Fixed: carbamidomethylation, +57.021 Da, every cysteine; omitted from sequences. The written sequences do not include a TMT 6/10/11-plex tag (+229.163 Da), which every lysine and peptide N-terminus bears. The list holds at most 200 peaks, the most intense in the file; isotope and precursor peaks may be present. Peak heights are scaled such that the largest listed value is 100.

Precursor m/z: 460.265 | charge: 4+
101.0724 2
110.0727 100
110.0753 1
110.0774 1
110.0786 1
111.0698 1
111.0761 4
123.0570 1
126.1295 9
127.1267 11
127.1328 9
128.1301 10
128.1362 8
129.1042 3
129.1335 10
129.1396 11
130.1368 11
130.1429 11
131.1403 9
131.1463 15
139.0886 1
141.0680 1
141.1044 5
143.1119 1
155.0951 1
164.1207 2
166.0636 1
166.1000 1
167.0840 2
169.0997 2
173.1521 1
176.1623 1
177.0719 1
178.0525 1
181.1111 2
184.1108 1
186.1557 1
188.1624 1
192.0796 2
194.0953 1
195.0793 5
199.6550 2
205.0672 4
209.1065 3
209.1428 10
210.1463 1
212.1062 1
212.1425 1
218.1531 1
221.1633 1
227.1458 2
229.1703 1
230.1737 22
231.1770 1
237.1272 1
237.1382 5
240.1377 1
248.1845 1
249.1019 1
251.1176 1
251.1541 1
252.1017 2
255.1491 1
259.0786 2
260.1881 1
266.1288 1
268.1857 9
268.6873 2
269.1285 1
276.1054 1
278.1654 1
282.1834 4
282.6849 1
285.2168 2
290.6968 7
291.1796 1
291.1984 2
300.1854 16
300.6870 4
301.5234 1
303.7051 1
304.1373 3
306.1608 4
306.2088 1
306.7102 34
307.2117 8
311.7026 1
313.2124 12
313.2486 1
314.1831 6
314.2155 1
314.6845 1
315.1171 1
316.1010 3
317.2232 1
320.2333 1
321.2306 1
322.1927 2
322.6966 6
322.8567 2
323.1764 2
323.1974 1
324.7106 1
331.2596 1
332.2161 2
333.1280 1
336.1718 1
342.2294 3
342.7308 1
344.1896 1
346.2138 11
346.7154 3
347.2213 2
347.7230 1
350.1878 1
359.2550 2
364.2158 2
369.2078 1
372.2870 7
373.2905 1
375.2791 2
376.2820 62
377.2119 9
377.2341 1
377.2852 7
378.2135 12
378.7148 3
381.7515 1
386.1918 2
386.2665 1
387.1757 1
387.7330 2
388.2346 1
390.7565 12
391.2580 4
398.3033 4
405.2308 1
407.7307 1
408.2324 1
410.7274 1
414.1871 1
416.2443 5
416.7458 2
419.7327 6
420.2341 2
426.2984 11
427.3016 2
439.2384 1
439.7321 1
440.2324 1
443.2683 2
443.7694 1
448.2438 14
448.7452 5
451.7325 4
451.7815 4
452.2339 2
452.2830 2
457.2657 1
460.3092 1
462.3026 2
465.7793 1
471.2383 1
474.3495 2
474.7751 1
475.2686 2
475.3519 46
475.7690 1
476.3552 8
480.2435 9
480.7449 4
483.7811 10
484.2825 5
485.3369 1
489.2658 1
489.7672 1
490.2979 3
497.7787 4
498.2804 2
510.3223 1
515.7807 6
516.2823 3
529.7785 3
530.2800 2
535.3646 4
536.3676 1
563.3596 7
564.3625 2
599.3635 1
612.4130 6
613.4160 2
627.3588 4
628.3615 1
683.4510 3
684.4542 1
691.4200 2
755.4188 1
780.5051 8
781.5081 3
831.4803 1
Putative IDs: {"M(ox)IHQM(ox)GVPAHVK": "confident, 99%"}
Modifications: oxidation on M1 and oxidation on M5 | Explained intensity: 67% | Bonds covered: 11 of 11 | Precursor neutral mass: 1837.031 Da
Fragment ions: immonium Q = 101.0724 | immonium H = 110.0727 | reporter = 126.1295 | reporter = 127.1267 | reporter = 127.1328 | reporter = 128.1301 | reporter = 128.1362 | reporter = 129.1335 | reporter = 129.1396 | reporter = 130.1368 | reporter = 130.1429 | reporter = 131.1403 | reporter = 131.1463 | internal PA-CO = 141.1044 | internal PA = 169.0997 | internal M(ox)G-CO = 177.0719 | internal AH-CO = 181.1111 | internal M(ox)G = 205.0672 | internal AH = 209.1065 | internal HV-CO = 209.1428 | internal HV-CO isotope = 210.1463 | intact tag = 230.1737 | intact tag isotope = 231.1770 | internal HV = 237.1382 | internal IH = 251.1541 | internal HQ = 266.1288 | internal QM(ox) = 276.1054 | internal M(ox)GV = 304.1373 | internal PAH = 306.1608 | y3++ = 306.7102 | y3++ isotope = 307.2117 | b3++ = 314.1831 | b3++ isotope = 314.6845 | internal QM(ox)G = 333.1280 | y4++ = 342.2294 | y4++ isotope = 342.7308 | y1-NH3 = 359.2550 | b4-H2O++ = 369.2078 | y1 = 376.2820 | b1 = 377.2119 | y1 isotope = 377.2852 | b4++ = 378.2135 | b4++ isotope = 378.7148 | y5++ = 390.7565 | y5++ isotope = 391.2580 | internal VPAH = 405.2308 | b2-CH4SO = 426.2984 | b2-CH4SO isotope = 427.3016 | b5++ = 451.7325 | b5++ isotope = 452.2339 | a2 = 462.3026 | b6-H2O++ = 471.2383 | y2 = 475.3519 | y2 isotope = 476.3552 | b6++ = 480.2435 | b6++ isotope = 480.7449 | b2 = 490.2979 | b7++ = 529.7785 | b7++ isotope = 530.2800 | b3-CH4SO = 563.3596 | b3-CH4SO isotope = 564.3625 | a3 = 599.3635 | y3 = 612.4130 | y3 isotope = 613.4160 | b3 = 627.3588 | b3 isotope = 628.3615 | y4 = 683.4510 | y4 isotope = 684.4542 | b4-CH4SO = 691.4200 | b4 = 755.4188 | y5 = 780.5051 | y5 isotope = 781.5081

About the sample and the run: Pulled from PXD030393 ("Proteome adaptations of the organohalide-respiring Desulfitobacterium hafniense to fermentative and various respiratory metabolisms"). The sample comes from Desulfitobacterium hafniense DCB-2. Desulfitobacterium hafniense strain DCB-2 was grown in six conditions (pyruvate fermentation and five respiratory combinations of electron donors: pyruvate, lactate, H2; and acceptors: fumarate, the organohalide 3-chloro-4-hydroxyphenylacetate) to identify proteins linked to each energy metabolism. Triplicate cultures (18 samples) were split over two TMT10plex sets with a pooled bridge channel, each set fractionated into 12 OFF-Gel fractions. Sample conditions: strain: DCB-2; material: cells; extract: OFF-Gel peptide fraction; fraction: 12. Digested with trypsin. Peptides were fragmented with HCD and the spectra were recorded on Orbitrap Fusion Lumos.